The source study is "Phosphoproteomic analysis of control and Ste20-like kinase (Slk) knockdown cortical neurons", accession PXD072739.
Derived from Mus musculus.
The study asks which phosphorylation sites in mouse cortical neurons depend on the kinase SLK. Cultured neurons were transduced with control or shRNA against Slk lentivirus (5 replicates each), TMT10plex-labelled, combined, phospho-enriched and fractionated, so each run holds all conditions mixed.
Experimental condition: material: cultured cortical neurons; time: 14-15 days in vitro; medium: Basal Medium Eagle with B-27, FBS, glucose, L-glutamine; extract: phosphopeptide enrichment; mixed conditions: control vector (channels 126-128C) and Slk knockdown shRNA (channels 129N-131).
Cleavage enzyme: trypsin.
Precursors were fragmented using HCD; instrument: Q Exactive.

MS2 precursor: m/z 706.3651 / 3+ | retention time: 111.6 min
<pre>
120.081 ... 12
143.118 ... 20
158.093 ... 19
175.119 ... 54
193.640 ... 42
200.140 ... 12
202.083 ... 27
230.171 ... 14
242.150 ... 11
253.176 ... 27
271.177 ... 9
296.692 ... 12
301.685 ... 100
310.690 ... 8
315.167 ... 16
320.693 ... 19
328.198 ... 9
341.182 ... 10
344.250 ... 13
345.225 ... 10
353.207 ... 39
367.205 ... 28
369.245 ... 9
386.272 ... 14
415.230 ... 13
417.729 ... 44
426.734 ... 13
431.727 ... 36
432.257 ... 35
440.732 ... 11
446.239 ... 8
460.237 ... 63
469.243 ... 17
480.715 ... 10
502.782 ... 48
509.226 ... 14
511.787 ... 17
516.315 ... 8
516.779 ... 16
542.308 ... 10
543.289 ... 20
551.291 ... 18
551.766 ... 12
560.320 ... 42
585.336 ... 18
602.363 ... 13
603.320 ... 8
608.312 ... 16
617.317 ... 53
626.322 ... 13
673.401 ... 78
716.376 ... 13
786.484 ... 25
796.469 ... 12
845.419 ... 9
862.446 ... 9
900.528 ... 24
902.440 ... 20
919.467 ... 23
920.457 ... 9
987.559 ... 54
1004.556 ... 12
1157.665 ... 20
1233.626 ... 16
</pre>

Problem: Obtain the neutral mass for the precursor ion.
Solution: Taking the proton mass 1.00728 off the m/z and then multiplying by 3 gives 2116.073 Da.

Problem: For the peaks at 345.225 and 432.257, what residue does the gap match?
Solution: For a gap of 87.032, the match is serine (S), with residue mass 87.032.

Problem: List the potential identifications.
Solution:
1) [+229.1629]-RFS[+79.9663]MEGISNILQSGIR (confident, 99%)

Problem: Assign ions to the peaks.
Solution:
imm F	120.081
y1-NH3	158.093
y1	175.119
b1++	193.640
SN internal	202.083
intact tag	230.171
LQ internal	242.150
y2-NH3	271.177
b3-H3PO4++	301.685
ISN internal	315.167
y3-NH3	328.198
y3	345.225
b4-H3PO4++	367.205
b1	386.272
y4-NH3	415.230
b5-H3PO4++	431.727
y4	432.257
b6-H3PO4++	460.237
b5++	480.715
b6++	509.226
b2-NH3	516.315
b7-H3PO4++	516.779
y5-H2O	542.308
y5-NH3	543.289
y5	560.320
b3-H3PO4	602.363
b9-H3PO4++	617.317
y6	673.401
y7	786.484
b5-H3PO4	862.446
y8	900.528
b6-H3PO4	919.467
y9	987.559
y11	1157.665
b9-H3PO4	1233.626

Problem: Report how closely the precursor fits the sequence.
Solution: The calculated m/z is 706.3640, so the error is +1.5 ppm.

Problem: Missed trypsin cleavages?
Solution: Missed cleavages: 1; C-terminal to R1.